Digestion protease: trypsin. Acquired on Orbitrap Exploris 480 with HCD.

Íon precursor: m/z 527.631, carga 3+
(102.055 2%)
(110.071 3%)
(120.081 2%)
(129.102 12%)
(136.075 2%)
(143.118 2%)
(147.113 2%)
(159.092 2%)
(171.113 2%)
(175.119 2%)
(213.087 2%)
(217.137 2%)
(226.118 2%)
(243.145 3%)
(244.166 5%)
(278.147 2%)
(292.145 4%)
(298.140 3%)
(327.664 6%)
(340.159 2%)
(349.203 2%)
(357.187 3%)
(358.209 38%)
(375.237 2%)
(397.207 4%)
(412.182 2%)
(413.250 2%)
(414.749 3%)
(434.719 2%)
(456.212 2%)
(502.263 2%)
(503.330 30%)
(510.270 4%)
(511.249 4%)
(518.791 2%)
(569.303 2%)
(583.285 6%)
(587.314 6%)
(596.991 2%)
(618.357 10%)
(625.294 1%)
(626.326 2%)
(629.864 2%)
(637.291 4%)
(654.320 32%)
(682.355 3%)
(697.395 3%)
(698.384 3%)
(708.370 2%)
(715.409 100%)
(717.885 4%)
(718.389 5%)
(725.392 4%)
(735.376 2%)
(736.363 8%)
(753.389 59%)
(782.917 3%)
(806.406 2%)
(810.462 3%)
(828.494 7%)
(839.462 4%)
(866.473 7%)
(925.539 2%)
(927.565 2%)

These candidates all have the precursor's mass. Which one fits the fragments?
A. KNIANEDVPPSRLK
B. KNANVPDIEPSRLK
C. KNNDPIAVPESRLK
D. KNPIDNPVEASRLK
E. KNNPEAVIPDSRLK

Option E: KNNPEAVIPDSRLK.

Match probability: 99%
Fragment assignments:
102.055  imm. E
129.102  y1-H2O+
143.118  internal AV-CO
147.113  y1+
171.113  internal AV
213.087  internal PD
226.118  b2-NH3+
243.145  b2+
292.145  b5++
298.140  internal PEA
327.664  b6++
340.159  b3-NH3+
349.203  y6-H2O++
357.187  b3+
358.209  y6++
397.207  internal PEAV
412.182  internal NPEA
414.749  y7++
503.330  y4+
569.303  internal PDSRL
583.285  b5+
618.357  y5+
626.326  a6+
637.291  b6-NH3+
654.320  b6+
697.395  y6-H2O+
698.384  y6-NH3+
715.409  y6+
717.885  b13++
718.389  b13++ isotope
725.392  a7+
735.376  b7-H2O+
736.363  b7-NH3+
753.389  b7+
828.494  y7+
866.473  b8+
927.565  y8+